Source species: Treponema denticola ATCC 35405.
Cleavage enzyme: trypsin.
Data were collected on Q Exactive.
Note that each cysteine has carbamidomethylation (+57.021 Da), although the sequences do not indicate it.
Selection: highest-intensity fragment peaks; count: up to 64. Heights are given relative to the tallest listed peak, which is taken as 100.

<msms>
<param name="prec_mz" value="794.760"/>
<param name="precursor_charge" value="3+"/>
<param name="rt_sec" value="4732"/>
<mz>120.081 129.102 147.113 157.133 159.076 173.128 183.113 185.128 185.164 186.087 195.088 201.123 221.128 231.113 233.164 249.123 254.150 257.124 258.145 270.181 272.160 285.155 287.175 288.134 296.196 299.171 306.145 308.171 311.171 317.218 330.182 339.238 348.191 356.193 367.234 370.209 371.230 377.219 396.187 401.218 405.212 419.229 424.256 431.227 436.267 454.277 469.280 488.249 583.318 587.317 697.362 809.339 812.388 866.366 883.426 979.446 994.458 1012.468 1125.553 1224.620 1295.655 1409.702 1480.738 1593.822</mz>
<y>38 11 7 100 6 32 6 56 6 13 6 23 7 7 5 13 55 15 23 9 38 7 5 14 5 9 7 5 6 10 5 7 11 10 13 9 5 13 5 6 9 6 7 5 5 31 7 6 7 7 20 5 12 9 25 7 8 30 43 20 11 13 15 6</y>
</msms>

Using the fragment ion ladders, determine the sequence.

The neutral mass of the precursor (m/z 794.760, 3+) is 2381.258 Da.

With water plus a proton (19.018) as the starting point, the y ladder from the C-terminus reads:
y1 147.113: +128.095 = K
y3 317.218: +170.105 = a gap that may be A + V, or G + L/I (this step gives no order)
y4 454.277: +137.059 = H
y5 583.318: +129.041 = E
y6 697.362: +114.044 = N
y7 812.388: +115.026 = D
y8 883.426: +71.038 = A
y9 1012.468: +129.042 = E
y10 1125.553: +113.085 = L/I
y11 1224.620: +99.067 = V
y12 1295.655: +71.035 = A
y13 1409.702: +114.047 = N
y14 1480.738: +71.036 = A
y15 1593.822: +113.084 = L/I
Subtract the last y ion from the whole peptide (MH+): 788.44 = an open gap

The b series goes from the N-terminus, and its starting value is a proton (1.007):
b2 185.128: +184.121 = a gap that may be A + L/I (this step gives no order)
b3 272.160: +87.032 = S

Across the two ladders, b 272.160 to the complement of y 1593.822: 517.29 = an open gap

Partial sequence: {184.121}S{517.29}LANAVLEADNEH{170.105}K. I and L are not distinguished.

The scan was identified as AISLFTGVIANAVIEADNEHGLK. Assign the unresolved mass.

184.121 Da is AI, whose residues add up to 184.121.
517.29 Da is LFTGV, whose residues add up to 517.290.
170.105 Da is GL, whose residues add up to 170.106.
Calculated mass 2381.259 Da; observed 2381.258 Da.

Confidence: 99%
Peaks accounted for: imm. F = 120.081, y1-H2O = 129.102, y1 = 147.113, a2 = 157.133, int. TG = 159.076, int. IS-CO = 173.128, int. IS-H2O = 183.113, b2 = 185.128, int. AN = 186.087, int. HG = 195.088, int. IS = 201.123, int. FT-CO = 221.128, int. FT-H2O = 231.113, int. FT = 249.123, b3-H2O = 254.150, int. ANA = 257.124, int. TGV = 258.145, int. GVI = 270.181, b3 = 272.160, int. NAV = 285.155, int. FTG-H2O = 288.134, int. IAN = 299.171, int. FTG = 306.145, int. HGL = 308.171, y3 = 317.218, int. SLF-H2O = 330.182, int. SLF = 348.191, int. ANAV = 356.193, b4-H2O = 367.234, int. IANA = 370.209, int. TGVI = 371.230, int. FTGV = 405.212, int. LFTG = 419.229, y4-H2O = 436.267, y4 = 454.277, y5 = 583.318, y6 = 697.362, y7 = 812.388, y8 = 883.426, y9-H2O = 994.458, y9 = 1012.468, y10 = 1125.553, y11 = 1224.620, y12 = 1295.655, y13 = 1409.702, y14 = 1480.738, y15 = 1593.822